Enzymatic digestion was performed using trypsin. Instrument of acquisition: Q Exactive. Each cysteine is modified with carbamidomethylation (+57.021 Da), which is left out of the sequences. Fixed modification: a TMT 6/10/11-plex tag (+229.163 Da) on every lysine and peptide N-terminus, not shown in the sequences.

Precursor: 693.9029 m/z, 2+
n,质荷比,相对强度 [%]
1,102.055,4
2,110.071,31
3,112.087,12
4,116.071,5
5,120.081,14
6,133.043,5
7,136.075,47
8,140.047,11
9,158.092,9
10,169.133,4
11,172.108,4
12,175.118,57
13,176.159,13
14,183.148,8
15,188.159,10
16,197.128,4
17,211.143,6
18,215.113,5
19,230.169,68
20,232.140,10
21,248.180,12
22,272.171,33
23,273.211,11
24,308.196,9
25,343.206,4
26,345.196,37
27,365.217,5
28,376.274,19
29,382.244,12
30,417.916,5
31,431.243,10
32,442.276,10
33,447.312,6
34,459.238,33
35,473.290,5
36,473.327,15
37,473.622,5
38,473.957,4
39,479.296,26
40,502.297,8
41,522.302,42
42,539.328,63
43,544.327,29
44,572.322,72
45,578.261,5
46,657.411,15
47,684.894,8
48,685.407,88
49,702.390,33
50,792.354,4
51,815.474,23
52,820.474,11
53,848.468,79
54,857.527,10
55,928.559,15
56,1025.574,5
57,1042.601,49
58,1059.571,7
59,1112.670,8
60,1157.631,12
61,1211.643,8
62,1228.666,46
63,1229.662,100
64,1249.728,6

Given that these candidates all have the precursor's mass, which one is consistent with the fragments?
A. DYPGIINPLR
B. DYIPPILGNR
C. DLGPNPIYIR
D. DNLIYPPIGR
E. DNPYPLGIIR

Choice D (DNLIYPPIGR). b and y ions matched in the spectrum: 3 for A, 3 for B, 3 for C, 13 for D and 5 for E.

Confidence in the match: 99%
Peak identities: {"112.087": "imm(R-NH3)", "136.075": "imm(Y)", "158.092": "y1-NH3", "175.118": "y1", "183.148": "internal PI-CO", "211.143": "internal PI", "215.113": "y2-NH3", "230.169": "whole tag", "232.140": "y2", "308.196": "internal PPI", "345.196": "b1", "365.217": "internal PPIG", "431.243": "a2", "442.276": "y4", "459.238": "b2", "522.302": "y5-NH3", "539.328": "y5", "544.327": "a3", "572.322": "b3", "657.411": "a4", "684.894": "precursor-H2O 2+", "685.407": "b4", "702.390": "y6", "815.474": "y7", "820.474": "a5", "848.468": "b5", "928.559": "y8", "1025.574": "y9-NH3", "1042.601": "y9"}